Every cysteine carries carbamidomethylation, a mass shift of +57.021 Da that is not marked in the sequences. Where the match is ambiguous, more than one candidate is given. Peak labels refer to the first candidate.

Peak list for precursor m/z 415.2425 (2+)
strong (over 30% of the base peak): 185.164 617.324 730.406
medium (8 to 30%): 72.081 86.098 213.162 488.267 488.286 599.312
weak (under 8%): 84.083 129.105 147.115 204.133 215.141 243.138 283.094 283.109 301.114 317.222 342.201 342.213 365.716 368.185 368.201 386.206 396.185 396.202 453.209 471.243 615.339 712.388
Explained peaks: 147.115: y1 | 204.133: y2 | 317.222: y3 | 488.286: y5 | 617.324: y6 | 730.406: y7 | 213.162: b2 | 342.201: b3 | 599.312: y6-18 | 712.388: y7-18 | 185.164: a2 | 301.114: int. EGN | 72.081: imm V | 86.098: imm L/I
Peptide matches:
- VLEGNLGK: almost certain
Modified residues: none
Monoisotopic mass: 828.4705 Da
Intensity explained: 88%
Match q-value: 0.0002

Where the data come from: The sample was obtained from Streptomyces globisporus. Conditions of this sample: material: mycelium; setting: rhizosphere isolate of wild medicinal plants; medium: ISP-4 broth; time: 3 days growth; extract: intracellular proteins, tryptic digest. The proteins underwent trypsin digestion. The experiment used TripleTOF 5600 as its mass spectrometer.